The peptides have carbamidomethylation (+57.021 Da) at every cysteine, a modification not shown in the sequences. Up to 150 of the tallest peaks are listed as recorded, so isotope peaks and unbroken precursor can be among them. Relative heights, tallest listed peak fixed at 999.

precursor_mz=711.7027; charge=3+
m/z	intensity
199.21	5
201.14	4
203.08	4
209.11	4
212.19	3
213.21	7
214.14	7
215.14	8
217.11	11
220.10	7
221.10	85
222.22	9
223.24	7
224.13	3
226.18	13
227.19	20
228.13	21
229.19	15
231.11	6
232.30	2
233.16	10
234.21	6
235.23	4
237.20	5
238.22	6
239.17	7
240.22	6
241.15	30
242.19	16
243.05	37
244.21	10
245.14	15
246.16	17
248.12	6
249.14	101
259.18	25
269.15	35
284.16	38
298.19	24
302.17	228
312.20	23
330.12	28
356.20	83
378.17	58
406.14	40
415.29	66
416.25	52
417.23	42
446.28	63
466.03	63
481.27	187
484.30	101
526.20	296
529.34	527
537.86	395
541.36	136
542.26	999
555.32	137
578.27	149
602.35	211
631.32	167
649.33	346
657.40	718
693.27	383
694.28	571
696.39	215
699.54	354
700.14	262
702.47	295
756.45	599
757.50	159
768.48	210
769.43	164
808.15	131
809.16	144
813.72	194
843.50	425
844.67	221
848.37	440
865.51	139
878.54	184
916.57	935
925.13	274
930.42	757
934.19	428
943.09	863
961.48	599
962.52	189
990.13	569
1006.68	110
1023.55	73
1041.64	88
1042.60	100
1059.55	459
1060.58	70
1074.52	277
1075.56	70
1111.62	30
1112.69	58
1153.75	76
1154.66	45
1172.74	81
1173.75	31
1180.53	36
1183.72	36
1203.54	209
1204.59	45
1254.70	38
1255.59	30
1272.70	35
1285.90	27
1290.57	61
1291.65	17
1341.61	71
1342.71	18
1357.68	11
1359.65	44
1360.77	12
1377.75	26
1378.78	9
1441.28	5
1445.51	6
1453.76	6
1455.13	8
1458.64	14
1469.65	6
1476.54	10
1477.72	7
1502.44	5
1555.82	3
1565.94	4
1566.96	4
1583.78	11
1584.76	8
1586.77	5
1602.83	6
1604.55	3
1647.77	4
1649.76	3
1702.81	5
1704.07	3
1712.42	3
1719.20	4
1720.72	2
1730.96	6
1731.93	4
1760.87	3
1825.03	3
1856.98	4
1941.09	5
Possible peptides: no reliable match

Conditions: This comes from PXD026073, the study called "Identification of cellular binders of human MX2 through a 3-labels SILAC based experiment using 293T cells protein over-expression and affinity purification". Sample species: Homo sapiens. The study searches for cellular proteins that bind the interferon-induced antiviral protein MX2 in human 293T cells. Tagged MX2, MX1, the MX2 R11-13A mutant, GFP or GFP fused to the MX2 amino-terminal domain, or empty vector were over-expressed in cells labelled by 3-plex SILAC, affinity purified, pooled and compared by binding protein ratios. Recorded for this sample: strain: 293T; material: cell lysate; extract: streptavidin affinity purification. Proteins were cut into peptides with trypsin. Acquisition was done on LTQ Orbitrap Velos. Low-resolution MS/MS; allow 0.5 m/z on fragment masses.